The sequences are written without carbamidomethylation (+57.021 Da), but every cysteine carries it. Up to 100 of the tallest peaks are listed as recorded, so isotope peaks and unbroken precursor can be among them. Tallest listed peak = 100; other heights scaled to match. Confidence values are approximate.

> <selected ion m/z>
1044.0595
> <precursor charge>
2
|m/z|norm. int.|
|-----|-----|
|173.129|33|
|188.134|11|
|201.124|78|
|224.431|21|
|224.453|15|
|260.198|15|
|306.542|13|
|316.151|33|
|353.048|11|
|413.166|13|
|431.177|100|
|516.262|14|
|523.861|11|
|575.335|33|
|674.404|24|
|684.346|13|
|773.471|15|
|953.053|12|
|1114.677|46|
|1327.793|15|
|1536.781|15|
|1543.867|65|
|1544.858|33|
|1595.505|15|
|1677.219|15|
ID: SLDDISENVELVVVTVDLK (99%)
PTMs: none | Chemical formula: C91H155N21O34 | Monoisotopic mass: 2086.1045 Da | Matched intensity: 75% | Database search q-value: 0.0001 | From protein: CoA-binding protein (NVIE_003120, A0A060HMT2) | Location: 307-325 | Order taken from the database: S1-L2, S6-E7, N8-V9, E10-V12, T15-D17, L18-K19
Peaks accounted for:
  173.129 a2
  201.124 b2
  260.198 y2
  316.151 b3
  413.166 b4-H2O
  431.177 b4
  575.335 y5
  674.404 y6
  773.471 y7
  1114.677 y10
  1327.793 y12
  1543.867 y14
  1544.858 y14 isotope

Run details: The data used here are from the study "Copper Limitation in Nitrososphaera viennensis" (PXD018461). The sample was taken from Nitrososphaera viennensis EN76. Recorded for this sample: strain: EN76; material: cells; treatment: copper limitation (TETA chelator); time: 13 days; extract: TRIzol protein extract. Proteolysis was carried out with trypsin. The peptides were measured on Q Exactive Plus. Where isotope peaks gave a fragment's charge, it was converted to its singly charged m/z.